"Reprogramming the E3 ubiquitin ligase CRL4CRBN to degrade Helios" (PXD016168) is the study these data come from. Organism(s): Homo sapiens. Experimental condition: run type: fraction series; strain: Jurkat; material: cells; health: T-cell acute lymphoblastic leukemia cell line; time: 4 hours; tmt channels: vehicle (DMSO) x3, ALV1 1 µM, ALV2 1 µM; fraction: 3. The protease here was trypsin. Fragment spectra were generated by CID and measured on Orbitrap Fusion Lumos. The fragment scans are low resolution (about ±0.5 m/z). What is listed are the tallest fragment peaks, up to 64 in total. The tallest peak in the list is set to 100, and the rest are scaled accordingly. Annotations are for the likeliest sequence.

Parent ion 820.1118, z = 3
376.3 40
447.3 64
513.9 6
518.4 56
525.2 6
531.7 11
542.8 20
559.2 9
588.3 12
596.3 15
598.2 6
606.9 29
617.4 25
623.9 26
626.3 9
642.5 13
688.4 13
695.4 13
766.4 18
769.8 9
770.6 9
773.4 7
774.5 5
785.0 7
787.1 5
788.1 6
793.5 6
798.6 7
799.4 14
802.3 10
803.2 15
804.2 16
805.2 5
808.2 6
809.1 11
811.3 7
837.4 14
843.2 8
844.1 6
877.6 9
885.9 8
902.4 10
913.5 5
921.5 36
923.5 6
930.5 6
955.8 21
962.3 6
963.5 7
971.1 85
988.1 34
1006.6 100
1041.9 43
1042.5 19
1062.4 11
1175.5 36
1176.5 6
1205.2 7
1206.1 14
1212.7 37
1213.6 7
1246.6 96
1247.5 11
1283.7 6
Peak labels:
376.3 → y(1)
447.3 → y(2)
518.4 → y(3)
617.4 → y(4)
688.4 → y(5)
930.5 → y(7)
1212.7 → y(10)
606.9 → y(10)++
1283.7 → y(11)
642.5 → y(11)++
626.3 → b(4)
773.4 → b(5)
902.4 → b(6)
1062.4 → b(7)
531.7 → b(7)++
1175.5 → b(8)
588.3 → b(8)++
1246.6 → b(9)
623.9 → b(9)++
885.9 → b(14)++
921.5 → b(15)++
971.1 → b(16)++
1006.6 → b(17)++
1041.9 → b(18)++
799.4 → y(6)-H2O
1176.5 → b(8) iso1
1213.6 → y(10) iso1
1247.5 → b(9) iso1
Leading candidate: (+229.16)-NPNAFEC(+57.02)IAPANIEAVAAK(+229.16)
Reliability: 0.99
Modifications: a TMT 6/10/11-plex tag on the N-terminus, carbamidomethylation on C7 and a TMT 6/10/11-plex tag on K19 | Theoretical neutral mass: 2457.3092 Da | Precursor mass error: +1.8 ppm | Explained intensity: 69% | Bonds covered: 12 of 18 | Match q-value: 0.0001 | From protein: Caspase recruitment domain-containing protein 11 (CARD11, Q9BXL7) | Location: 1030-1048 | Taxon: Homo sapiens | Residues the ladder does not order: N1-A4, P10-N12, I13-E14